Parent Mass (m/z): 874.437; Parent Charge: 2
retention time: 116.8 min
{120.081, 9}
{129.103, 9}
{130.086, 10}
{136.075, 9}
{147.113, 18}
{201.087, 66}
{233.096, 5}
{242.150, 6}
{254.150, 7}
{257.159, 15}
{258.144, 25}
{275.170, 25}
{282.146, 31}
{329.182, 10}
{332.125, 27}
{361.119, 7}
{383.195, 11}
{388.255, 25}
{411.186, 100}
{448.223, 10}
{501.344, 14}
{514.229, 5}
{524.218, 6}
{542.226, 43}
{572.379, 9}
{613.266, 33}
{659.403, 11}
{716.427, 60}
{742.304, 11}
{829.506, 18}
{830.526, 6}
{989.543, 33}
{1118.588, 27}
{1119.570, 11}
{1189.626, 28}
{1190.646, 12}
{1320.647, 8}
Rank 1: QVAEMAEC[Carbamidomethyl]IGSALIQK
ID confidence: 99%
Competing matches: n/a
Formula: C73H126N20O25S2; Bonds covered: 12 of 15; Protein: Long-chain-fatty-acid--CoA ligase 1 (Acsl1, P18163); Measured neutral mass: 1746.859 Da
Peaks accounted for: y_1 = 147.113, y_2 = 275.170, y_3 = 388.255, y_4 = 501.344, y_5 = 572.379, y_6 = 659.403, y_7 = 716.427, y_8 = 829.506, y_9 = 989.543, y_10 = 1118.588, y_11 = 1189.626, y_12 = 1320.647, y_1-H2O = 129.103, y_1-NH3 = 130.086, y_2-H2O = 257.159, y_2-NH3 = 258.144, b_3-NH3 = 282.146, b_4-NH3 = 411.186, b_5-NH3 = 542.226, b_6-NH3 = 613.266, b_7-NH3 = 742.304, AE internal = 201.087, IQ internal = 242.150, IGSA internal = 329.182, AEM internal = 332.125, AEC[Carbamidomethyl] internal = 361.119

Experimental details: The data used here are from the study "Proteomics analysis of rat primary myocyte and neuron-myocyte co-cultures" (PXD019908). The sample was prepared from Rattus norvegicus. Experimental condition: material: neonatal cardiomyocyte and sympathetic neuron co-culture cells; treatment: co-culture with sympathetic stellate neurons. Protease: trypsin. The instrument was Q Exactive.